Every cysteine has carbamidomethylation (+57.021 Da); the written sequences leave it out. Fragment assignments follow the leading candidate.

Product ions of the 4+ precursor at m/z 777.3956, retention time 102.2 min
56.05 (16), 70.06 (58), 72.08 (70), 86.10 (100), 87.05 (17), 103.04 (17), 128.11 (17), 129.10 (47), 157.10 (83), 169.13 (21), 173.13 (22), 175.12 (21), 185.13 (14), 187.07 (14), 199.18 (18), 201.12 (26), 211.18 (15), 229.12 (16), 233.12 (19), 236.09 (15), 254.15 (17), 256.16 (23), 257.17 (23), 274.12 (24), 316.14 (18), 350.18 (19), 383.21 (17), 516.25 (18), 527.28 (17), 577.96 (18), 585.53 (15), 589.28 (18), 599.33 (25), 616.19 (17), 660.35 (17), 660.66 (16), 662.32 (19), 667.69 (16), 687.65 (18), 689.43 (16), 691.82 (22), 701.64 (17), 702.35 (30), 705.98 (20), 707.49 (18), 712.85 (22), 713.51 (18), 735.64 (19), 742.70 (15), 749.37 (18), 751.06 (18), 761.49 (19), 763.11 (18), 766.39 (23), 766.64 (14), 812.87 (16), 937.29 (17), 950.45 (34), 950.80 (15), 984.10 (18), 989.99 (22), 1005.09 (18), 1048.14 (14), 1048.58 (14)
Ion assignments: 175.12 (y1) | 527.28 (y9++) | 989.99 (y18++) | 660.35 (y18+++) | 201.12 (b2) | 173.13 (a2) | 70.06 (Imm-P) | 72.08 (Imm-V) | 86.10 (Imm-L/I) | 87.05 (Imm-N)
Leading candidate: SLINAAEEANDPVTEDLAVTILADEEAHR
Probability: 60%
Could also be: none
Measured neutral mass: 3105.553 Da

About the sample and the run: Sample organism: Haloferax mediterranei ATCC 33500. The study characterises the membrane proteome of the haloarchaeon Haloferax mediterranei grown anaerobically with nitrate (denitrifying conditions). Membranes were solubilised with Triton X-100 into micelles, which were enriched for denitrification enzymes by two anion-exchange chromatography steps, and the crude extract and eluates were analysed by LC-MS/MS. Conditions of this sample: strain: R-4 (ATCC 33500); material: membrane fraction (detergent micelles); genotype: wild type; treatment: anaerobic with 50 mM nitrate (denitrifying); time: 6 days anaerobic incubation; medium: 20% salt water with 0.5% yeast extract; extract: Triton X-100 solubilised membrane proteins; method: reversed-phase peptide LC, positive ESI QTOF, Auto MS/MS. Digestion enzyme: trypsin. Fragmentation = CID.